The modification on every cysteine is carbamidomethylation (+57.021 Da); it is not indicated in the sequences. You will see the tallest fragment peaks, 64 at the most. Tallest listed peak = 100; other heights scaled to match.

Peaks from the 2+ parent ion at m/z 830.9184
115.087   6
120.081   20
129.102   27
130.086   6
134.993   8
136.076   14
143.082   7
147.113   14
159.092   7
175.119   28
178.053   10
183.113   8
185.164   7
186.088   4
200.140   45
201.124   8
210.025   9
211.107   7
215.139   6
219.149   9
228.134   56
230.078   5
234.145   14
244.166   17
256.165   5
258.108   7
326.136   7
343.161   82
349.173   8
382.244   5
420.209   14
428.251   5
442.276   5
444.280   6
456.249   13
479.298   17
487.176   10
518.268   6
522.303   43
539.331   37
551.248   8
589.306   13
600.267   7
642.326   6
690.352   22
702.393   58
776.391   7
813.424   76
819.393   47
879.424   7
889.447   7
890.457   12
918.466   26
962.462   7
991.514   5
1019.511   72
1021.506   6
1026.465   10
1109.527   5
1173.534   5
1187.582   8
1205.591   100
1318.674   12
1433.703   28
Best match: NIDIWTVETAQNTR [99%]
Formula: C71H113N21O25
Precursor error: +0.4 ppm
Backbone bonds with an ion: 10 of 13
Protein: Lysophospholipid acyltransferase (ALE1, Q08548)
Residues the ladder does not order: N1-I2, Q11-T13
Peak labels: Imm-W at 159.092 | y1 at 175.119 | int. TV-H2O at 183.113 | a2 at 200.140 | int. TV at 201.124 | b2-NH3 at 211.107 | b2 at 228.134 | b3-NH3 at 326.136 | b3 at 343.161 | a4 at 428.251 | b4 at 456.249 | y4 at 518.268 | y5 at 589.306 | b5 at 642.326 | y6 at 690.352 | y7 at 819.393 | y8 at 918.466 | y9 at 1019.511 | y10-H2O at 1187.582 | y10 at 1205.591 | y11 at 1318.674 | y12 at 1433.703

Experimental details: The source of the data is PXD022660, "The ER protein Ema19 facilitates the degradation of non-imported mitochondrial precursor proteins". The study's record names Chlamydomonas reinhardtii and Saccharomyces cerevisiae. Sample details: material: cell lysate; medium: full medium with 2% glucose; extract: GFP-Trap co-immunoprecipitation, on-bead tryptic digest. Digestion was done with trypsin. The instrument in this experiment was Q Exactive HF. Fragments with a clear isotope pattern were recalculated as singly charged ions.